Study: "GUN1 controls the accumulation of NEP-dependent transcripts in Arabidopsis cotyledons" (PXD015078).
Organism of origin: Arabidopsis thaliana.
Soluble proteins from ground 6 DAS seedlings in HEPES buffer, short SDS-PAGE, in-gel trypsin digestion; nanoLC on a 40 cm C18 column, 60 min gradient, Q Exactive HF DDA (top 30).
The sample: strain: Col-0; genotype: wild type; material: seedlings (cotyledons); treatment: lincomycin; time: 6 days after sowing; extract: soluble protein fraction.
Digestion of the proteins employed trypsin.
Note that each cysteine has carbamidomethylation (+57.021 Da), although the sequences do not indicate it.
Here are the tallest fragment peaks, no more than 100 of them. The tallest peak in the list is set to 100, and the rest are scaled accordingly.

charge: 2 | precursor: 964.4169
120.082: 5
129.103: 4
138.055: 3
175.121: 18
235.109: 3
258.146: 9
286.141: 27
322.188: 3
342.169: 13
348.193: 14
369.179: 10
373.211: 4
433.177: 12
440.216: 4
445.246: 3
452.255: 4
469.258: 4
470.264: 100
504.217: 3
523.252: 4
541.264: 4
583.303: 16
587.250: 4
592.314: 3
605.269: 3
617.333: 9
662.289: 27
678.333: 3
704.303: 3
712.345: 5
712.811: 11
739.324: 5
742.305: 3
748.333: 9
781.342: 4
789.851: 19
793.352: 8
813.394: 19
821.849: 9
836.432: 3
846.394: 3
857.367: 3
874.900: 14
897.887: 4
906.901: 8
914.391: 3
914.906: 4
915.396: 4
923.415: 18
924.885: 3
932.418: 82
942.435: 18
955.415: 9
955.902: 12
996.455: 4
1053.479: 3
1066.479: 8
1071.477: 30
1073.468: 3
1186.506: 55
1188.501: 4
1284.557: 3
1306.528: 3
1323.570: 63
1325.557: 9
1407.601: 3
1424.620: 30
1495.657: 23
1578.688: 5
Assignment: DGLM(+15.99)ATHDEETENFFR (confidence 99%)
Precursor error: +7.2 ppm
Intensity explained: 71%
Backbone bonds with an ion: 14 of 15
Precursor neutral mass: 1926.819 Da
Residues the ladder does not order: G2-L3
Labelled peaks: imm. F 120.082, y1 175.121, a3 258.146, b3 286.141, y2 322.188, b4-64 369.179, b4 433.177, b5-64 440.216, y3 469.258, b5 504.217, b6-64 541.264, y4 583.303, b6-18 587.250, b6 605.269, y10^2 662.289, y11-17^2 704.303, y5 712.345, y11^2 712.811, y12-18^2 739.324, y12^2 748.333, y13-64^2 789.851, b8-64 793.352, y6 813.394, y13^2 821.849, y15-64^2 874.900, y15-18^2 897.887, y15^2 906.901, prec-64^2 932.418, y7 942.435, prec-18^2 955.415, prec-17^2 955.902, y8-18 1053.479, y8 1071.477, y9 1186.506, y10-17 1306.528, y10 1323.570, y11-17 1407.601, y11 1424.620, y12 1495.657, y13-64 1578.688